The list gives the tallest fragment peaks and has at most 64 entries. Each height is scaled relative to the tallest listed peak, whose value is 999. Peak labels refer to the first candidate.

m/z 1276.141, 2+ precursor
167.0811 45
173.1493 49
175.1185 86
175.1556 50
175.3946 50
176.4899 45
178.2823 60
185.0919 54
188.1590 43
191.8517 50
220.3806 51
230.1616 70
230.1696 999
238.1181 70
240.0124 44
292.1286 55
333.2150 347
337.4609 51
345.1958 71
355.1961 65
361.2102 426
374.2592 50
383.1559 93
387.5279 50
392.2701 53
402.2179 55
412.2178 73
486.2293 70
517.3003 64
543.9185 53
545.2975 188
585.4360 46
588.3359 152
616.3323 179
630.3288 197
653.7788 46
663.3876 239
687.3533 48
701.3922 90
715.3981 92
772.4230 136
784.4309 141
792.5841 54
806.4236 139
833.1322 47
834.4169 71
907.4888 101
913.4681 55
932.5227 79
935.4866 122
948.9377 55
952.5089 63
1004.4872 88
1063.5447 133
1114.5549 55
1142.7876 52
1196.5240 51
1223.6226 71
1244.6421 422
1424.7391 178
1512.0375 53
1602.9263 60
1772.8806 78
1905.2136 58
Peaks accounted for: y(1) 175.12, y(6) 701.39, b(1) 361.21, b(3) 545.30, b(4) 616.33, b(5) 715.40, b(6) 772.42, b(7) 935.49, b(8) 1063.54, y(7)-CH4SO 784.43, y(8)-CH4SO 913.47, y(13)-CH4SO 1424.74, y(16)-CH4SO 1772.88, a(1) 333.22, a(3) 517.30, a(4) 588.34, a(7) 907.49, internal PSAV 355.20, internal PSAVG 412.22, cleaved tag 230.17
Proposed peptide: (+229.16)-MPSAVGYQPTLAEEM(+15.99)GVLQER (90%)
PTMs: a TMT 6/10/11-plex tag on the N-terminus and oxidation on M15
Chemical formula: C107[13C]4H180N27[15N]O36S2
Theoretical neutral mass: 2550.2661 Da
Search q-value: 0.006
Order not fixed by the main ion series: P2-S3, P9-M15, G16-E20

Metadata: Proteins were digested with trypsin. Acquisition instrument: Orbitrap Fusion Lumos.